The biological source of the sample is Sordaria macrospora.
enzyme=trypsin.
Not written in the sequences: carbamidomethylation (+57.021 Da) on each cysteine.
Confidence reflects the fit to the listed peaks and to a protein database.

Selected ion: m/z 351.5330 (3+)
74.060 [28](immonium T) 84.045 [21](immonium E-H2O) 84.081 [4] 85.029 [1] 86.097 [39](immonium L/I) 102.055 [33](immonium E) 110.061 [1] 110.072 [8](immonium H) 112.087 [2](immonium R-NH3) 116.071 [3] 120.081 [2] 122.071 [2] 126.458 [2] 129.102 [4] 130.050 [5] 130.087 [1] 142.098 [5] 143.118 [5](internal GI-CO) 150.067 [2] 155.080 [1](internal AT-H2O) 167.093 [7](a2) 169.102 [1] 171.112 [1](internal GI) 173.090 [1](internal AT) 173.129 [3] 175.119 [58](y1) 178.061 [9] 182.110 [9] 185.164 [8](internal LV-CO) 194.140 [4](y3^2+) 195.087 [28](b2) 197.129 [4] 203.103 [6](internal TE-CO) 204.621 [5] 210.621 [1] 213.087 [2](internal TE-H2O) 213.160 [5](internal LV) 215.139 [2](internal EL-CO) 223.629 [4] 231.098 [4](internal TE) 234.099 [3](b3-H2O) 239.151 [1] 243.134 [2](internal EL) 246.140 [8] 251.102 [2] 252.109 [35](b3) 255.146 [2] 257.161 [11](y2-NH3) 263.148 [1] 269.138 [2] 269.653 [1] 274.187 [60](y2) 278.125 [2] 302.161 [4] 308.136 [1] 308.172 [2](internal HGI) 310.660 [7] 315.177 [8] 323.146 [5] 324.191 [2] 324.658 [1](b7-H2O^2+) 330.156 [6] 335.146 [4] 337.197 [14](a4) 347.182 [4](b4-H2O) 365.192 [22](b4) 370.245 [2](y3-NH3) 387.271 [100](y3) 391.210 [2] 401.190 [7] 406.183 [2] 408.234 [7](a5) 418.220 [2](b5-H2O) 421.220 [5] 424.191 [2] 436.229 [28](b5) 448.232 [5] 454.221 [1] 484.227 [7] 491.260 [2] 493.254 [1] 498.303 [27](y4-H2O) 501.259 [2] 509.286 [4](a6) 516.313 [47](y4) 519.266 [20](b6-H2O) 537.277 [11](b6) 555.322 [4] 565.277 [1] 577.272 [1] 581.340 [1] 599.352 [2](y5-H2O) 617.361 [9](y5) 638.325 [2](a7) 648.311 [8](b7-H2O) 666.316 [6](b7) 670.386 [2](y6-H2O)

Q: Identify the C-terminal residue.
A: Arginine, symbol R.

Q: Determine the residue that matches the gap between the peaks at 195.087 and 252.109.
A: The distance between the peaks is 57.022, which fits the residue mass of glycine (G), 57.021.

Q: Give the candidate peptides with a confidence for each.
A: GHGIATELVR (confidence 99%)